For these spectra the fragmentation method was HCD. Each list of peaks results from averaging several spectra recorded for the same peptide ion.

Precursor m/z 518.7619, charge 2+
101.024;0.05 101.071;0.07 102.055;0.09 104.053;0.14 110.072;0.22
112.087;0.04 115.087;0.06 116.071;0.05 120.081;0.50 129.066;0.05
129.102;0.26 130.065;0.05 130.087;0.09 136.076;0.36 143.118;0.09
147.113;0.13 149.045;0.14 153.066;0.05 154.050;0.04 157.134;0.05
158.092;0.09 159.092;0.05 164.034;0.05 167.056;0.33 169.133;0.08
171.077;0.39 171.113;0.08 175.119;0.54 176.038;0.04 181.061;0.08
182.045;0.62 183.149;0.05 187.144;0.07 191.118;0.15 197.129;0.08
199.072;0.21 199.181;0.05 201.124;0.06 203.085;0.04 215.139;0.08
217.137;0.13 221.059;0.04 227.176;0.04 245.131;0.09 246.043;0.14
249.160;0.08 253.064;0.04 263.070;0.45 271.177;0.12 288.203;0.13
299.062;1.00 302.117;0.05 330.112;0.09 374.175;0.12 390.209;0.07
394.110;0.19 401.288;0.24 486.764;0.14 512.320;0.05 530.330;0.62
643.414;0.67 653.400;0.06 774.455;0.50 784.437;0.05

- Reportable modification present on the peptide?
  Yes. Modification entry: oxidation on M2.

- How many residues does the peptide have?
  8 residues.

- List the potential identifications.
  1) DM[+15.9949]MIEILR - very strong

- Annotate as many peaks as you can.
  643.41: y5, 530.33: y4, 175.12: y1, 774.46: y6, 263.07: b2, 401.29: y3, 199.07: b2-CH4SO, 394.11: b3, 486.76: prec-CH4SO++, 104.05: imm(M), 288.20: y2, 271.18: y2-NH3, 374.18: internal MIE, 158.09: y1-NH3, 102.06: imm(E), 330.11: b3-CH4SO, 512.32: y4-H2O, 112.09: imm(R-NH3)

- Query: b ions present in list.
  b2 and b3.

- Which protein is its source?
  Bacterioferritin (bfr, P0ABD3), residues 118 to 125.

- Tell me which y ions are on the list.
  y1, y2, y3, y4, y5 and y6.

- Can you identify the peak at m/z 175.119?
  Ion y1 is the peak at m/z 175.119: the last residue (R), charge 1+.